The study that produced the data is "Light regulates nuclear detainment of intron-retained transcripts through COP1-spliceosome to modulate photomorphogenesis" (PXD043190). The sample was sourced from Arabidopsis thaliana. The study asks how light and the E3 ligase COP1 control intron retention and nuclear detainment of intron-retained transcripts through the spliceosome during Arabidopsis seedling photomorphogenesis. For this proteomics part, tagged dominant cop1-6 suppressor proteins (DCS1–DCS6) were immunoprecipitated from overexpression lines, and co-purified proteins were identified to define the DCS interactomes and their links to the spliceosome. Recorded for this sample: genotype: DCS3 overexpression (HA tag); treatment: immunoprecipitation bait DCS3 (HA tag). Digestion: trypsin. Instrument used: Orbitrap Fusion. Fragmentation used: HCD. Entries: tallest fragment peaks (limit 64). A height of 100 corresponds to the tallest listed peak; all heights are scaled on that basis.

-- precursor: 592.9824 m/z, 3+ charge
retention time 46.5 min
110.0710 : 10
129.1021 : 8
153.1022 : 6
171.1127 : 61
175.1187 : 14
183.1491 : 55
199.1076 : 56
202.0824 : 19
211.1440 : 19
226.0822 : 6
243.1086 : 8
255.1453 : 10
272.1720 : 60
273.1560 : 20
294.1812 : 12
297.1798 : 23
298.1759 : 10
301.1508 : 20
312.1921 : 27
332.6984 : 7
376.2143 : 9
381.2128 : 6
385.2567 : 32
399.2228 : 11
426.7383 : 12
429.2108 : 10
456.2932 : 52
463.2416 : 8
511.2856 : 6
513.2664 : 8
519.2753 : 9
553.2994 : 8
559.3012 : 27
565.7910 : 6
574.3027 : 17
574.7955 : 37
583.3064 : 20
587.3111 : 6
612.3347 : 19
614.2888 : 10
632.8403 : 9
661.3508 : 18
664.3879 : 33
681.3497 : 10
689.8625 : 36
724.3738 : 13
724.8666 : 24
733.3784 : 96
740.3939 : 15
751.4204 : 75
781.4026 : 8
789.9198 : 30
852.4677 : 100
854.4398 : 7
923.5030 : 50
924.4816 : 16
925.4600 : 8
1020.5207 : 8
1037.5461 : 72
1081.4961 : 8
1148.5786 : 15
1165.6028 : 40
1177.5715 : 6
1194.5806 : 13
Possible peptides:
* TPISGGVQNATSAHALPR [confident, 98%]
Modified residues: none; Precursor mass error: -1.4 ppm; Bonds covered: 17 of 17; Measured neutral mass: 1775.925 Da
Annotation: 175.1187 y1 +R, 272.1720 y2 +P, 385.2567 y3 +L, 456.2932 y4 +A, 297.1798 y5(2+) +H, 664.3879 y6 +A, 332.6984 y6(2+), 751.4204 y7 +S, 376.2143 y7(2+), 852.4677 y8 +T, 426.7383 y8(2+), 923.5030 y9 +A, 1037.5461 y10 +N, 519.2753 y10(2+), 1165.6028 y11 +Q, 583.3064 y11(2+), 632.8403 y12(2+) +V, 661.3508 y13(2+) +G, 689.8625 y14(2+) +G, 733.3784 y15(2+) +S, 789.9198 y16(2+) +I, 559.3012 y17(3+) +P, 199.1076 b2 +TP, 312.1921 b3 +I, 399.2228 b4 +S, 513.2664 b6 +GG, 612.3347 b7 +V, 740.3939 b8 +Q, 854.4398 b9 +N, 255.1453 y2-17, 1020.5207 y10-17, 1148.5786 y11-17, 574.3027 y11-18(2+), 574.7955 y11-17(2+), 681.3497 y14-17(2+), 724.3738 y15-18(2+), 724.8666 y15-17(2+), 781.4026 y16-17(2+), 294.1812 b3-18, 381.2128 b4-18, 171.1127 a2, 587.3111 p-17(3+), 183.1491 PI-28 internal, 202.0824 SGG internal, 211.1440 PI internal, 243.1086 QN internal, 298.1759 PIS internal, 301.1508 SGGV internal, 511.2856 PISGGV internal, 110.0710 imm H